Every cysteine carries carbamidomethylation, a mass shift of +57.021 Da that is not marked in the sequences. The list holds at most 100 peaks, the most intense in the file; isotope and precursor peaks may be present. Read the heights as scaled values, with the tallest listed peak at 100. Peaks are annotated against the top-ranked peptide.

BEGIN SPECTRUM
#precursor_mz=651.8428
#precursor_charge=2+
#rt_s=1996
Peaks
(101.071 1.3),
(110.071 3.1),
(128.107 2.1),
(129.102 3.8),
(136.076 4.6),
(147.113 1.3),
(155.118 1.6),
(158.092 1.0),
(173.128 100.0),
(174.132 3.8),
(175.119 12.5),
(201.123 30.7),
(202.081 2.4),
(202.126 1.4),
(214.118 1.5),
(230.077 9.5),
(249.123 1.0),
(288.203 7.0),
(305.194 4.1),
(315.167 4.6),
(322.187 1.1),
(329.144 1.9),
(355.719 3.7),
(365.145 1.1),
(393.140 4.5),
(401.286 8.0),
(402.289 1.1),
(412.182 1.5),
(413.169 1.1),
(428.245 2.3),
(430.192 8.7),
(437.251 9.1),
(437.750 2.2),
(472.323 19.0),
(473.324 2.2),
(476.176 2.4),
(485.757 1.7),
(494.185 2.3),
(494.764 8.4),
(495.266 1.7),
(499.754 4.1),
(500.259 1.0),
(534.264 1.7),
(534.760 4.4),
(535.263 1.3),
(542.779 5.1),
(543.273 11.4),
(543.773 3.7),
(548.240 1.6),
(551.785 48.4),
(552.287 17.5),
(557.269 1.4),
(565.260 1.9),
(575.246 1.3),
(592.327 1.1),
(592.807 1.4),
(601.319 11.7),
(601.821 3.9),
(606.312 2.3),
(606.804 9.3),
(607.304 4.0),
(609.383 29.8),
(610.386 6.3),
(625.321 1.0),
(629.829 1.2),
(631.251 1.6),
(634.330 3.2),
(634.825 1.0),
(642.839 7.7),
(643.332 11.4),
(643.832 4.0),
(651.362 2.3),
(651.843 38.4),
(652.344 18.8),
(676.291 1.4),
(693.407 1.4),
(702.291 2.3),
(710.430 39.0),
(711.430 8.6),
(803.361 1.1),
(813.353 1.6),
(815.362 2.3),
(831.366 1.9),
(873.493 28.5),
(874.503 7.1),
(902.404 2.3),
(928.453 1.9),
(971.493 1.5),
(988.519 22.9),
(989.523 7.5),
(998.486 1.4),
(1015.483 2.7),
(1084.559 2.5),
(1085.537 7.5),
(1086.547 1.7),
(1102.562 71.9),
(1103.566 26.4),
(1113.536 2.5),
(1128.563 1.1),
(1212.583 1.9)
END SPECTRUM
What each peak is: 110.071 [imm(H)]; 136.076 [imm(Y)]; 158.092 [y1-17]; 173.128 [a2]; 174.132 [a2+i]; 175.119 [y1]; 201.123 [b2]; 202.081 [int ND-28]; 202.126 [b2+i]; 214.118 [int VN]; 230.077 [int ND]; 288.203 [y2]; 305.194 [y5(2+)]; 315.167 [b3]; 322.187 [int HAL]; 329.144 [int VND]; 355.719 [y6(2+)]; 393.140 [int NDY]; 401.286 [y3]; 402.289 [y3+i]; 412.182 [b4-18]; 413.169 [b4-17]; 428.245 [y7-18(2+)]; 430.192 [b4]; 437.251 [y7(2+)]; 437.750 [y7(2+)+i]; 472.323 [y4]; 473.324 [y4+i]; 485.757 [y8-18(2+)]; 494.185 [int NDYT]; 494.764 [y8(2+)]; 495.266 [y8(2+)+i]; 542.779 [y9-18(2+)]; 543.273 [y9-17(2+)]; 543.773 [y9-17(2+)+i]; 551.785 [y9(2+)]; 552.287 [y9(2+)+i]; 575.246 [b5-18]; 592.807 [y10-17(2+)]; 601.319 [y10(2+)]; 601.821 [y10(2+)+i]; 609.383 [y5]; 610.386 [y5+i]; 642.839 [precursor-18(2+)]; 643.332 [precursor-17(2+)]; 643.832 [precursor-17(2+)+i]; 651.843 [precursor(2+)]; 652.344 [precursor(2+)+i]; 676.291 [b6-18]; 693.407 [y6-17]; 710.430 [y6]; 711.430 [y6+i]; 803.361 [a7]; 813.353 [b7-18]; 831.366 [b7]; 873.493 [y7]; 874.503 [y7+i]; 902.404 [b8]; 971.493 [y8-17]; 988.519 [y8]; 989.523 [y8+i]; 1015.483 [b9]; 1084.559 [y9-18]; 1085.537 [y9-17]; 1086.547 [y9-17+i]; 1102.562 [y9]; 1103.566 [y9+i]; 1128.563 [b10]
Plausible peptides:
1. TVNDYTHALLR (secure, 99%)
Chemical formula: C57H91N17O18 | Calculated monoisotopic mass: 1301.6728 Da | Explained intensity: 91% | Precursor neutral mass: 1301.671 Da | Order taken from the database: none

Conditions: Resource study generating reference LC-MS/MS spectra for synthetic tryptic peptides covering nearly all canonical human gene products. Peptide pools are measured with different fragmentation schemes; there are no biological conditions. Recorded for this sample: run type: standard. The method of fragmentation was HCD. The peptides are synthetic standards.